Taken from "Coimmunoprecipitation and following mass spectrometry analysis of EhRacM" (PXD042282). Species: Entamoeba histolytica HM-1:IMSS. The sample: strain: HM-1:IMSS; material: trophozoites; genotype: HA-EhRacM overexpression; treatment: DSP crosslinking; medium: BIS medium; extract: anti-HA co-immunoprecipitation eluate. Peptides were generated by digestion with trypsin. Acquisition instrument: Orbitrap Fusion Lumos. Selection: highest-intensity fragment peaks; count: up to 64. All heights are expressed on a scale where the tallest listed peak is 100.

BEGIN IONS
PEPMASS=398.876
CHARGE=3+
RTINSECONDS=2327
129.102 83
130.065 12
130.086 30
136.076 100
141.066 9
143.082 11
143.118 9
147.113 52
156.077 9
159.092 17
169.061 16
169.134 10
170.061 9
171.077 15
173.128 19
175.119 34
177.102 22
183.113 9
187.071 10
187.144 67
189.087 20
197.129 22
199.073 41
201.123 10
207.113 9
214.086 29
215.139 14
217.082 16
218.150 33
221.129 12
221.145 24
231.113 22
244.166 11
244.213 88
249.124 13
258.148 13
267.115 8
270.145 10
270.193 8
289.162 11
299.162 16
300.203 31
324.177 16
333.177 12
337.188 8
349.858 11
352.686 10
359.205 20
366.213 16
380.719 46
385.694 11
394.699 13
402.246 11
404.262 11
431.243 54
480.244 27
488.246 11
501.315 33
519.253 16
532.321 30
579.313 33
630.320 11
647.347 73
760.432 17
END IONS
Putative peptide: EGFTLDQTRK
Confidence: very strong
Could also be: none close
PTMs: none
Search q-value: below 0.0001
Source protein: serine--tRNA ligase (EHI_092640, C4LV24)
Measured neutral mass: 1193.606 Da
Order taken from the database: E1-G2, T8-R9
Ion assignments: 129.102 is y1-H2O, 130.086 is y1-NH3, 147.113 is y1, 169.061 is b2-H2O, 187.071 is b2, 258.148 is y4-NH3++, 324.177 is y5++, 380.719 is y6++, 404.262 is y3, 431.243 is y7++, 532.321 is y4, 630.320 is y5-NH3, 647.347 is y5, 760.432 is y6